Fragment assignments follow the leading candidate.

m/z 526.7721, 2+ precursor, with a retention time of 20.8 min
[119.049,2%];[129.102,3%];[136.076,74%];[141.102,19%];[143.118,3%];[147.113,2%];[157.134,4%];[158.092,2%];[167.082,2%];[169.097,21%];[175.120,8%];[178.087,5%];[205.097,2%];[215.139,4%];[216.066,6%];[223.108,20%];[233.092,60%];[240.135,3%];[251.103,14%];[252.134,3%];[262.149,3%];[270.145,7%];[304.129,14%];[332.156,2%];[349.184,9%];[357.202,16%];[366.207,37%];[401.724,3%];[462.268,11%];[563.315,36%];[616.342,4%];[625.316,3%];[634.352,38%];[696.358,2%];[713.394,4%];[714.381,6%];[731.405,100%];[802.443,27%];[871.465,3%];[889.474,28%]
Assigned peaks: 175.120 y1, 262.149 y2, 349.184 y3, 462.268 y4, 563.315 y5, 634.352 y6, 731.405 y7, 366.207 y7²⁺, 802.443 y8, 401.724 y8²⁺, 889.474 y9, 251.103 b2, 158.092 y1-NH3, 332.156 y3-NH3, 616.342 y6-H2O, 713.394 y7-H2O, 714.381 y7-NH3, 357.202 y7-H2O²⁺, 871.465 y9-H2O, 233.092 b2-H2O, 304.129 b3-H2O, 223.108 a2, 141.102 int. AP-CO, 169.097 int. AP, 215.139 int. TL, 240.135 int. APA, 252.134 int. PAT-H2O, 270.145 int. PAT, 136.076 imm(Y)
Ranked matches:
1) YSAPATLSSR | very strong, 99%
Elemental formula: C45H73N13O16
Calculated monoisotopic mass: 1051.5298 Da
Precursor error: -0.2 ppm
Bond coverage: 9 of 9
Protein's organism: Homo sapiens

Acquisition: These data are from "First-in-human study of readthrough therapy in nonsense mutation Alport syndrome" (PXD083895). The specimen is from Homo sapiens. The sample: material: laser-microdissected glomeruli from FFPE kidney biopsy. Digestion of the proteins employed trypsin. How were the spectra acquired? On Orbitrap Fusion Lumos, using HCD.